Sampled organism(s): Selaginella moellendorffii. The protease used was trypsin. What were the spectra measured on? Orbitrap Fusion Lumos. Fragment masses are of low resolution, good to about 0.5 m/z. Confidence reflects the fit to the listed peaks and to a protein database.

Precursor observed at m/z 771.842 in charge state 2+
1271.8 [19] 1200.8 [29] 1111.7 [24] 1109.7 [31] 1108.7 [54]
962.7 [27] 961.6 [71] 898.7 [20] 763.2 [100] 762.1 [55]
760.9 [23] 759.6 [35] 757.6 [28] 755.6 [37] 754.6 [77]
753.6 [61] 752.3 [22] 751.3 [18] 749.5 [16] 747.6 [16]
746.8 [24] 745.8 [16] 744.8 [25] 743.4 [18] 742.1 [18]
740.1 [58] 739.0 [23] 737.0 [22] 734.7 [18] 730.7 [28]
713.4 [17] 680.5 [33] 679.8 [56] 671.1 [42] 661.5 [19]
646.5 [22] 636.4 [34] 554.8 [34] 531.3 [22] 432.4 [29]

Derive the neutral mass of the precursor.
The m/z less the proton mass (1.00728), all multiplied by 2, is 1541.669 Da.

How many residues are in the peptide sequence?
14 residues in total.

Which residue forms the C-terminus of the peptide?
K = lysine.

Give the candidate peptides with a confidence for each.
LASYM[Oxidation]GEEDVNNGK (secure, 99%)

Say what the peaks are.
mz,ion
432.4,y4+
531.3,y5+
646.5,y6+
961.6,y9+
1108.7,y10+
554.8,y10++
1271.8,y11+
636.4,y11++
679.8,y12++
1111.7,b10+
763.2,parent-H2O++
962.7,y9+ iso1
1109.7,y10+ iso1

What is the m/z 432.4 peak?
m/z 432.4 = y4+; the last 4 residues (NNGK), charge 1+.

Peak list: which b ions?
b10.